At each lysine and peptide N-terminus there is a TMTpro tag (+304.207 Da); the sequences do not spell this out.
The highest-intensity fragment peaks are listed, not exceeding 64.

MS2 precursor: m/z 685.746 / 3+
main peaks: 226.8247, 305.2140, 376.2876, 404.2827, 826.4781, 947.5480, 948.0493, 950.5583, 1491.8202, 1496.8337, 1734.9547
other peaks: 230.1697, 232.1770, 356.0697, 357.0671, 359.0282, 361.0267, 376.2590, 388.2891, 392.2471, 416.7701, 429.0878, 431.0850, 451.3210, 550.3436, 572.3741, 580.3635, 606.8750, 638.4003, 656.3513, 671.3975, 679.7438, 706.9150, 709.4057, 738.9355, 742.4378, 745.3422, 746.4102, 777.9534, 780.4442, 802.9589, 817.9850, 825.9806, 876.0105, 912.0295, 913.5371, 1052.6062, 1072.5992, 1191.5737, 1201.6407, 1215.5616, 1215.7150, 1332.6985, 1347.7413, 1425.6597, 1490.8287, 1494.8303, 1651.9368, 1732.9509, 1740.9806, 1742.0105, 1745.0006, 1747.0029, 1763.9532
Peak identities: 305.2140: whole tag, 376.2876: a(1), 404.2827: b(1), 451.3210: y(1), 572.3741: b(3), 580.3635: y(2), 606.8750: y(5)(2+), 638.4003: b(7)(2+), 671.3975: y(6)(2+), 679.7438: precursor-18(3+), 706.9150: y(7)(2+), 709.4057: y(3), 742.4378: y(8)(2+), 777.9534: y(9)(2+), 780.4442: y(4), 802.9589: b(10)(2+), 826.4781: y(10)(2+), 1651.9368: y(10)
Likeliest peptide: VPAAAEKAEEK, near certain
PTMs: only the fixed ones | Cleavages seen: 10 of 10 | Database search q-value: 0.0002 | From protein: Uncharacterized protein (Bd2443, Q6MKF1) | Species: Bdellovibrio bacteriovorus | Stretches of unproven order: none

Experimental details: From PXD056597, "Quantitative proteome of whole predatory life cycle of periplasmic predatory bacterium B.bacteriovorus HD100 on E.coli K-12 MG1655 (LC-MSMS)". The sample originates from Bdellovibrio bacteriovorus HD100. The sample: strain: HD100 and K-12 MG1655; material: cell pellet; genotype: wild type; medium: Ca/HEPES buffer. The protease used was trypsin. Source instrument: Orbitrap Fusion Lumos.